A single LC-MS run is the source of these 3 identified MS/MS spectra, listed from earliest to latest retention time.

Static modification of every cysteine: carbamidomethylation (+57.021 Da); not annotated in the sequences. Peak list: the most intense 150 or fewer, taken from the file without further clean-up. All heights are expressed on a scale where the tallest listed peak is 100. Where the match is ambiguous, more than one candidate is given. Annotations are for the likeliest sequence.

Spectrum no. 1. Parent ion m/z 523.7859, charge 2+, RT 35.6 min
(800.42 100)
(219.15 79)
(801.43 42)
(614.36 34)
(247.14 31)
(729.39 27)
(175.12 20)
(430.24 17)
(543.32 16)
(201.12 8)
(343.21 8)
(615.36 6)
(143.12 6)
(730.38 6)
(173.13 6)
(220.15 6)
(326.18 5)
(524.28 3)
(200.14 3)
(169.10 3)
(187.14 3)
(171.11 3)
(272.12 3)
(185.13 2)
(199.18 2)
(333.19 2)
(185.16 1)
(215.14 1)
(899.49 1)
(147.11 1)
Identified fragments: 175.12 y1, 343.21 y3, 430.24 y4, 543.32 y5, 614.36 y6, 729.39 y7, 800.42 y8, 899.49 y9, 247.14 b2, 326.18 y3-17, 219.15 a2, 143.12 VA-28 internal, 169.10 PA internal, 171.11 VA internal, 173.13 LS-28 internal, 185.13 AL internal, 201.12 LS internal, 220.15 a2 M+1, 615.36 y6 M+1, 730.38 y7 M+1, 801.43 y8 M+1
Putative peptide: FVAN[Deamidated]ALSPAR, almost certain, 99%
PTMs: deamidation on N4 | Mass error: +1.5 ppm | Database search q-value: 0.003 | Neutral mass: 1045.557 Da | Order not fixed by the main ion series: P8-A9

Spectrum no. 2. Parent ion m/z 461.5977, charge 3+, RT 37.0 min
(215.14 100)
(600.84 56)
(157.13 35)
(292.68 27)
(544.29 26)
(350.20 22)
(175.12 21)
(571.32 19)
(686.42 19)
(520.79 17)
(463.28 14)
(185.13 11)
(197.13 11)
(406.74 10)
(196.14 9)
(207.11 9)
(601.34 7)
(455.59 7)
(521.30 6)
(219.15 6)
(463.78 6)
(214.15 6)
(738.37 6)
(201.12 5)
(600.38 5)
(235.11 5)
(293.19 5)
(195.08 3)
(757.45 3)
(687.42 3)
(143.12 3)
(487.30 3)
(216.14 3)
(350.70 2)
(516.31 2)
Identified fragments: 175.12 y1, 292.68 y5^2, 350.20 y6^2, 406.74 y7^2, 463.28 y8^2, 520.79 y9^2, 571.32 y10^2, 214.15 a2, 455.59 prec-18^3, 293.19 y5^2 M+1, 350.70 y6^2 M+1, 463.78 y8^2 M+1, 521.30 y9^2 M+1
Putative peptide: QITN[Deamidated]LIDGVRPR, almost certain, 99%
PTMs: deamidation on N4 | Mass error: +2.5 ppm | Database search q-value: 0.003 | Neutral mass: 1381.771 Da | Order not fixed by the main ion series: Q1-I2, G8-P11

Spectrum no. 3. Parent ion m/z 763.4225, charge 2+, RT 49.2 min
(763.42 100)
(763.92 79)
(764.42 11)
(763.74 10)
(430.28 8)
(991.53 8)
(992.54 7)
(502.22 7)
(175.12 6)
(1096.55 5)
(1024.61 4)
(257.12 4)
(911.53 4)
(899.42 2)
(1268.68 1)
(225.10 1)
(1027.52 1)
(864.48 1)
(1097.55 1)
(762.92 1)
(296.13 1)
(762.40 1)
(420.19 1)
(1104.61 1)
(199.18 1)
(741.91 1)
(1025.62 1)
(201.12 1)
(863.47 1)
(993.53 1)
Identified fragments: 175.12 y1, 430.28 y4, 911.53 y9, 1024.61 y10, 1268.68 y12, 502.22 b4, 1096.55 b10, 763.42 prec^2, 763.92 prec^2 M+1, 764.42 prec^2 M+2, 1025.62 y10 M+1, 1097.55 b10 M+1
Putative peptide: TRQ[Deamidated]DLPAVVDLAAR, highly likely, 90%
PTMs: deamidation on Q3 | Mass error: +2.9 ppm | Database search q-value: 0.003 | Neutral mass: 1524.830 Da | Order not fixed by the main ion series: T1-R2, Q3-D4, P6-D10, L11-A13

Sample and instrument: Sample details: organism: Homo sapiens; material: dental calculus (ancient). The digestion used trypsin. Instrument used: Q Exactive HF.